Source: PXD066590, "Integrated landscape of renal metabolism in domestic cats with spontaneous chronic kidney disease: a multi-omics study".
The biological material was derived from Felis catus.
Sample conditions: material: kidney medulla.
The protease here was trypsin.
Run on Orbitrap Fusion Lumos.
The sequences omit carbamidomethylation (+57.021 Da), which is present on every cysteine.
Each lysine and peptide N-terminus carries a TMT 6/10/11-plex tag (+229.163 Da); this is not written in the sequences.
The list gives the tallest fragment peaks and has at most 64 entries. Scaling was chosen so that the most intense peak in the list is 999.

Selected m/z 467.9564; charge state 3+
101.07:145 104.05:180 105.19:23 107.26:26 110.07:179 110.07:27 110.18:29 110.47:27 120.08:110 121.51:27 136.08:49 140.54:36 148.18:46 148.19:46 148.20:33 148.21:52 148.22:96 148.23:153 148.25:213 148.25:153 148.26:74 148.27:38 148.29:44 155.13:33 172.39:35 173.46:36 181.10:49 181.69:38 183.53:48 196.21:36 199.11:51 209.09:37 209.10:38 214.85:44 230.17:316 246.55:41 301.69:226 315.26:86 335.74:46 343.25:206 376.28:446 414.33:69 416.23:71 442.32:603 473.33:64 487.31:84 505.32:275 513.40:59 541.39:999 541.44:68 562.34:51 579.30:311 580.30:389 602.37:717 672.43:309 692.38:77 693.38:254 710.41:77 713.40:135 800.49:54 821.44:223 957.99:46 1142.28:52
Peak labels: 376.28 = y1 +K; 505.32 = y2 +E; 602.37 = y3 +P; 301.69 = y3++; 343.25 = b1 +L; 442.32 = b2 +V; 541.39 = b3 +V; 672.43 = b4 +M; 800.49 = b5 +Q; 487.31 = y2-H2O; 713.40 = y4-NH3; 315.26 = a1; 414.33 = a2; 513.40 = a3; 101.07 = imm Q; 104.05 = imm M; 230.17 = cleaved tag
Interpretation: LVVMQPEK
P(correct): 99%
Modifications: only the fixed ones; Molecular formula: C58[13C]8H114N12[15N]2O16S; Precursor mass error: +0.5 ppm; Bonds covered: 7 of 7; From protein: Protein disulfide-isomerase (PDIA4, A0ABI8A4T8); Residues: 505-512; Protein's organism: Felis catus; Order not shown by the fragments: none